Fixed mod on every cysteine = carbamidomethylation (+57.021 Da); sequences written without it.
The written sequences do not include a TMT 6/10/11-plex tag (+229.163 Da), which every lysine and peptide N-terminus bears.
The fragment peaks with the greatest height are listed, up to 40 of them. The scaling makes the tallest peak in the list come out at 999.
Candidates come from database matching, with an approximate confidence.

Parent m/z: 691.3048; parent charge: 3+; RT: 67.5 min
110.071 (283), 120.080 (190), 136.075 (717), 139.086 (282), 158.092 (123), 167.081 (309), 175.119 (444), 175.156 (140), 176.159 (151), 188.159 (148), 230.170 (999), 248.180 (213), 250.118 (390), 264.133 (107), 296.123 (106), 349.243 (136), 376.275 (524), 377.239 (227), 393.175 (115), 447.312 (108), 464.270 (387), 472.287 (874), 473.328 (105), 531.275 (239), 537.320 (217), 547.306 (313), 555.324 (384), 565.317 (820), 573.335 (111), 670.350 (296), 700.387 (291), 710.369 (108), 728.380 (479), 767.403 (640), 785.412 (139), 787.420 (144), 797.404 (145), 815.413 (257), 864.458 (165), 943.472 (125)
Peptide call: FSTYSQS[Phospho]PPDT[Phospho]PSLR
Estimated probability: 0.99
Mods: phosphorylation on S7 and phosphorylation on T11
Share of listed intensity explained: 71%
Bond coverage: 8 of 14
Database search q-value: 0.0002
Residues whose order the peaks leave open: S7-T11, P12-L14
Peak assignments: intact tag at 230.170, y4 at 472.287, b3 at 565.317, Imm-Y at 136.075, y7-H3PO4 at 767.403, b4 at 728.380, y1 at 175.119, b2 at 464.270, y5-H3PO4 at 555.324, b3-H2O at 547.306, y6-H3PO4 at 670.350, a4 at 700.387, b5 at 815.413, b1 at 377.239, a3 at 537.320, Imm-F at 120.080, y8-H3PO4 at 864.458, b5-H2O at 797.404, a5 at 787.420, a1 at 349.243, b6 at 943.472, y1-NH3 at 158.092, b4-H2O at 710.369

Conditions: Taxon: Homo sapiens. Sample details: strain: KKU-213; material: biliary tract cancer cells; extract: IMAC phosphopeptide enrichment. Proteolytic enzyme: trypsin. The instrument in this experiment was Q Exactive.